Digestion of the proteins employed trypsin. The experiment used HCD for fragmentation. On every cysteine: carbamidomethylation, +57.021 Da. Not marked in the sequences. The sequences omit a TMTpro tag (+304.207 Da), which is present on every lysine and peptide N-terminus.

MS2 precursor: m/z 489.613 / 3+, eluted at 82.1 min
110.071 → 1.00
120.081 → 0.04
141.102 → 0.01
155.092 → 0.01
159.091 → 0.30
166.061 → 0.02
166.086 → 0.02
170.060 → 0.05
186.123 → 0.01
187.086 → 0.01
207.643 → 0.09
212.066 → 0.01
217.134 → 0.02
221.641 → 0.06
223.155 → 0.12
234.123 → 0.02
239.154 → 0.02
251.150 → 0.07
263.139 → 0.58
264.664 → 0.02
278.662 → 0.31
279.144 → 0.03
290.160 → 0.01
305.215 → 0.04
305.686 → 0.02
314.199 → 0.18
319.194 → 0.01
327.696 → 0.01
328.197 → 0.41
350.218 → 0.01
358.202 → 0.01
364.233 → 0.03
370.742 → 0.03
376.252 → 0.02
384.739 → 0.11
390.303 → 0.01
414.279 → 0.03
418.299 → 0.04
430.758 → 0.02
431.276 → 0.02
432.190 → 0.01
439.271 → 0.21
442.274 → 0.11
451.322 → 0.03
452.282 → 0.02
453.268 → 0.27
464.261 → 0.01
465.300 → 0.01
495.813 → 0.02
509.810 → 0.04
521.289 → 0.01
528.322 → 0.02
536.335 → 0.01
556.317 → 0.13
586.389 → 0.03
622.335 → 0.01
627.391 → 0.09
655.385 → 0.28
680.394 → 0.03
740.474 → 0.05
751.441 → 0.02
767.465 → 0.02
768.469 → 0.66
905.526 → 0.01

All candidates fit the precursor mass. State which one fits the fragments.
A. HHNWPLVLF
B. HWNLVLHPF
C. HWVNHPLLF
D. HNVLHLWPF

D; HNVLHLWPF.

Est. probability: 99%
Fragment annotation: 166.086: y1+; 263.139: y2+; 442.274: b1+; 221.641: b1++; 556.317: b2+; 278.662: b2++; 655.385: b3+; 328.197: b3++; 768.469: b4+; 384.739: b4++; 905.526: b5+; 453.268: b5++; 509.810: b6++; 319.194: b3-H2O++; 751.441: b4-NH3+; 414.279: a1+; 528.322: a2+; 627.391: a3+; 740.474: a4+; 223.155: LH-CO internal; 251.150: LH internal; 350.218: VLH internal; 364.233: LHL internal; 464.261: NVLH internal; 110.071: immonium H; 120.081: immonium F; 159.091: immonium W; 305.215: whole tag